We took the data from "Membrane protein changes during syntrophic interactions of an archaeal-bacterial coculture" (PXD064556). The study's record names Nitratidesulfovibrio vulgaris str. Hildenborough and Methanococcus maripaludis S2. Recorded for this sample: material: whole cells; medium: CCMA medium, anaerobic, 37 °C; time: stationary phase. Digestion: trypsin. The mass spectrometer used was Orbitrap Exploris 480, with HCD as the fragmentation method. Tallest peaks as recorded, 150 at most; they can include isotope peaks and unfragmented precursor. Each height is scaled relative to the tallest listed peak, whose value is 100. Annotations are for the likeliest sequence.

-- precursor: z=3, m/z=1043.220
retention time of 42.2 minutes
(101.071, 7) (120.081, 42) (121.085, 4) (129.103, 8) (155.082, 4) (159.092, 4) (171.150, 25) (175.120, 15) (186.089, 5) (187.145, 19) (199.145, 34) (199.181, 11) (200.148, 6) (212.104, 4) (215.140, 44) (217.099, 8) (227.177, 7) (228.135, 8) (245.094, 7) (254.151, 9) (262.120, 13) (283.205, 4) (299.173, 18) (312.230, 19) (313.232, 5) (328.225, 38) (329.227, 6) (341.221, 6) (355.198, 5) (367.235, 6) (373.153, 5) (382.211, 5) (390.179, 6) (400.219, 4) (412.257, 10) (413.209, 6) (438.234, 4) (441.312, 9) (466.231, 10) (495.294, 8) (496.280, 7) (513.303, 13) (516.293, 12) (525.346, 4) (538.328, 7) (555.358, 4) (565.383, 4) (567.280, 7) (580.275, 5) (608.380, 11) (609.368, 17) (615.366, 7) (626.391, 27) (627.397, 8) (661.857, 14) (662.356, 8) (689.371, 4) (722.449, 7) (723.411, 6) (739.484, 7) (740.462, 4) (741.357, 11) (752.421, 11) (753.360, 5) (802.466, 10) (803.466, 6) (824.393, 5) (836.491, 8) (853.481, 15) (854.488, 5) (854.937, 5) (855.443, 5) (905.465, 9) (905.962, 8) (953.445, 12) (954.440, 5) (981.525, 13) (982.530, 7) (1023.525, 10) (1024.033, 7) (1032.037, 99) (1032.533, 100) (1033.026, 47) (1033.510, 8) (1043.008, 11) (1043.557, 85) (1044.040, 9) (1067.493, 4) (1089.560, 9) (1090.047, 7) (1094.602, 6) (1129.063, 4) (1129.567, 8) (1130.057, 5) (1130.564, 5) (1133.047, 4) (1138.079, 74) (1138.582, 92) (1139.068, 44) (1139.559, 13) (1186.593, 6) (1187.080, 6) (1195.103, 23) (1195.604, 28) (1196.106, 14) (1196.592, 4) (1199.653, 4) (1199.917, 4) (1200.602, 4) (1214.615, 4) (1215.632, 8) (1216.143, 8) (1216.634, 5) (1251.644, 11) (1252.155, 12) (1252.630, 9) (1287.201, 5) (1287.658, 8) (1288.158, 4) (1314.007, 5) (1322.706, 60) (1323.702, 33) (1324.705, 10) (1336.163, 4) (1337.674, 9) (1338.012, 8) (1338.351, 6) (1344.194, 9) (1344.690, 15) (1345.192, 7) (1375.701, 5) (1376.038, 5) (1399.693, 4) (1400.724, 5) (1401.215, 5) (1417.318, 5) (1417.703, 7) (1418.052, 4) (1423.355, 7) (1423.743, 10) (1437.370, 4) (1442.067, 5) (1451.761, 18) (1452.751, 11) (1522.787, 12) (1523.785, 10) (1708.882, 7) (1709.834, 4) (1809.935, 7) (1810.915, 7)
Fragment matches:
y1 +R: 175.12
y4 +NNL: 516.29
y5 +V: 615.37
y6 +H: 752.42
y7 +T: 853.48
y8 +Q: 981.53
y9 +L: 1094.60
y11 +PM: 1322.71
y11++: 661.86
y12 +E: 1451.76
y13 +A: 1522.79
y14 +W: 1708.88
y14++: 854.94
y15 +T: 1809.94
y15++: 905.47
y18++ +PGV: 1032.04
y19++ +D: 1089.56
y20++ +P: 1138.08
y21++ +N: 1195.10
y22++ +L: 1251.64
y24++ +NA: 1344.19
y25++ +I: 1400.72
b2 +TL: 215.14
b3 +I: 328.23
b4 +I: 441.31
b5 +N: 555.36
b6 +A: 626.39
b7 +L: 739.48
y18-NH3++: 1023.53
y20-H2O++: 1129.06
y20-NH3++: 1129.57
y21-NH3++: 1186.59
b5-NH3: 538.33
b6-H2O: 608.38
b6-NH3: 609.37
b7-NH3: 722.45
b8-NH3: 836.49
a2: 187.15
internal PG: 155.08
internal NA: 186.09
internal LI-CO: 199.18
internal NP: 212.10
internal LI: 227.18
internal IN: 228.14
internal PGV: 254.15
internal INA: 299.17
internal IIN: 341.22
internal PGVT: 355.20
internal IINA: 412.26
internal PDPGV: 466.23
internal PDPGVT: 567.28
imm. Q: 101.07
imm. W: 159.09
b3 13C: 329.23
b6 13C: 627.40
y11++ 13C: 662.36
y7 13C: 854.49
y14++ 13C: 855.44
y15++ 13C: 905.96
y8 13C: 982.53
y18-NH3++ 13C: 1024.03
y18++ 13C: 1032.53
y18++ 13C2: 1033.03
y20++ 13C: 1138.58
y21++ 13C: 1195.60
y21++ 13C2: 1196.11
y22++ 13C: 1252.16
y11 13C: 1323.70
y11 13C2: 1324.71
y24++ 13C: 1344.69
y24++ 13C2: 1345.19
y25++ 13C: 1401.22
y13 13C: 1523.79
Candidates:
1) TLIINALNPDPGVTWAEPMLQTHVNNLR (99%)
Explained intensity: 63%; Organism: Nitratidesulfovibrio vulgaris; Stretches of unproven order: T1-L2, P11-V13, P18-M19, N25-L27